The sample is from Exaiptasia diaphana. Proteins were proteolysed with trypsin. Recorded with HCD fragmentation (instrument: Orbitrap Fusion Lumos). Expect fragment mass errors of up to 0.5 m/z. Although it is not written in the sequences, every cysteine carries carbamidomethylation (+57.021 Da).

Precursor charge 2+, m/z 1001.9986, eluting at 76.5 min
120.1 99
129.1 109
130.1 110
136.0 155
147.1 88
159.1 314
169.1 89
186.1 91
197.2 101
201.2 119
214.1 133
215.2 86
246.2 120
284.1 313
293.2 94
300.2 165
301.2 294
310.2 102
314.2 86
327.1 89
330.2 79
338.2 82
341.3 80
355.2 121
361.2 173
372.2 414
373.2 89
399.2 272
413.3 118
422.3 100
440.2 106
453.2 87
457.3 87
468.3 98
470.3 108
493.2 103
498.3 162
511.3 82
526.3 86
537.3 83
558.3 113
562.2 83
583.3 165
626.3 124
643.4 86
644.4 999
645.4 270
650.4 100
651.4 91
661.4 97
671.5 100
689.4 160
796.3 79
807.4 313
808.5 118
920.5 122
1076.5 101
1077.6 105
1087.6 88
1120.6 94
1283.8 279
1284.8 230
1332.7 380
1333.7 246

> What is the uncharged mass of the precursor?
2001.983 Da, obtained as 2 × (m/z − 1.00728).

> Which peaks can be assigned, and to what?
147.1 is y1 +K; 246.2 is y2 +V; 361.2 is y3 +D; 644.4 is y5 +PW; 807.4 is y6 +Y; 920.5 is y7 +L; 1120.6 is y9 +SL; 1332.7 is y11 +PD; 301.2 is b2 +WN; 372.2 is b3 +A; 129.1 is y1-H2O; 130.1 is y1-NH3; 626.3 is y5-H2O; 284.1 is b2-NH3; 355.2 is b3-NH3; 468.3 is b4-NH3; 583.3 is b5-NH3; 457.3 is a4; 643.4 is a6; 136.0 is Y immonium; 373.2 is b3 isotope; 645.4 is y5 isotope; 808.5 is y6 isotope; 1333.7 is y11 isotope

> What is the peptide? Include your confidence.
WNALDAPDSLLYPWDVK (confidence 0.99)

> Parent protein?
Cytoplasmic aconitate hydratase (A0A913X679), residues 654 to 670 (not unique: other genes encoding it, 1).

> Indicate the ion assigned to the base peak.
m/z: 644.4 | Ion: y5 | Description: the last 5 residues (PWDVK), charge 1+

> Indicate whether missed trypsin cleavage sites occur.
Missed sites: 0.